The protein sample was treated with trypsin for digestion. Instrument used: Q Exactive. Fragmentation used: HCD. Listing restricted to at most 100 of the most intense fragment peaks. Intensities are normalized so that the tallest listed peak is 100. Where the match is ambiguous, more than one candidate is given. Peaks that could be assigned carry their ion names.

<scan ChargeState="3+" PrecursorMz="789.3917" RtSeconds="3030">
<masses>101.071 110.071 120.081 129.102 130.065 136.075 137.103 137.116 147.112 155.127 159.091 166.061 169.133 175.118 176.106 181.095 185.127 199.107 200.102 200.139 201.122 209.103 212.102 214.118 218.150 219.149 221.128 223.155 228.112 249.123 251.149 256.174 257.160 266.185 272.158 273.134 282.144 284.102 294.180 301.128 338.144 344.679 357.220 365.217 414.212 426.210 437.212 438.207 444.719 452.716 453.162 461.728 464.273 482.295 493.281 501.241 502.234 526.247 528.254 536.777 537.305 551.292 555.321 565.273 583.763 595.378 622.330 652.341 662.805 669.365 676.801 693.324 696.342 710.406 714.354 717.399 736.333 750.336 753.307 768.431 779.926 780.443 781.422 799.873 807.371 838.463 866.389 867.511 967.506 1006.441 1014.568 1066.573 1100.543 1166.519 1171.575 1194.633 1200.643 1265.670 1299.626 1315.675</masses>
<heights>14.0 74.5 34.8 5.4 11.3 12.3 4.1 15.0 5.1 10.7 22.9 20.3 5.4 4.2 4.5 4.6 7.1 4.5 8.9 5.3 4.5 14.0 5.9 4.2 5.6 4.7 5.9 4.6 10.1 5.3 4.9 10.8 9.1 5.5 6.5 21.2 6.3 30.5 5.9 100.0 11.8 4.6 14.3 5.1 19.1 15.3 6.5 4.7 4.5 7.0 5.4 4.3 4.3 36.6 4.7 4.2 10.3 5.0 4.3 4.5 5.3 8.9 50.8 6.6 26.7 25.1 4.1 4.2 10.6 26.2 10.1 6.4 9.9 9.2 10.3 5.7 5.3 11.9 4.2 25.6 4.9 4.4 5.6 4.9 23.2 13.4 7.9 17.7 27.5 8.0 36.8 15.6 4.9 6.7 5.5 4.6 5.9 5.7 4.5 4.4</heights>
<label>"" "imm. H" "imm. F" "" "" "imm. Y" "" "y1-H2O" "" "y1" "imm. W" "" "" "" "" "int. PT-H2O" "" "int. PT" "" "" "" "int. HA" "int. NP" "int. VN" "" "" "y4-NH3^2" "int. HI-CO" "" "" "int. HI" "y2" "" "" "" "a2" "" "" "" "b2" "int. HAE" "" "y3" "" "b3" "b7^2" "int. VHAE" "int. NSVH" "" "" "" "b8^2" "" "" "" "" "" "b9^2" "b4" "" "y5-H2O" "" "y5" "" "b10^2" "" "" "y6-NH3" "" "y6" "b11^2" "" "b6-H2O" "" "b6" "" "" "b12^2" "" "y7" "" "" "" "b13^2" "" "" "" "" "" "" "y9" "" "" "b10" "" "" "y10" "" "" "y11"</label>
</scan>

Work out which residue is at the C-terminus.
Residue: lysine (K).

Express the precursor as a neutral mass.
2365.153 Da, which is the difference m/z − 1.00728 multiplied by 3.

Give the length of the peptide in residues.
20 residues long.

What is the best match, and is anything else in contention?
YHINSVHAEDWFVVNPTTTK[Label:13C(6)15N(2)] 99%

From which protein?
Zinc finger protein 512 (ZNF512, Q96ME7), residues 457 to 476.

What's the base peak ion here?
Peak at m/z 301.128, assigned b2: the first 2 residues (YH), charge 1+.

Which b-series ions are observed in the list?
b2, b3, b4, b6, b7, b8, b9, b10, b11, b12 and b13.

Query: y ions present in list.
y1, y2, y3, y5, y6, y7, y9, y10 and y11.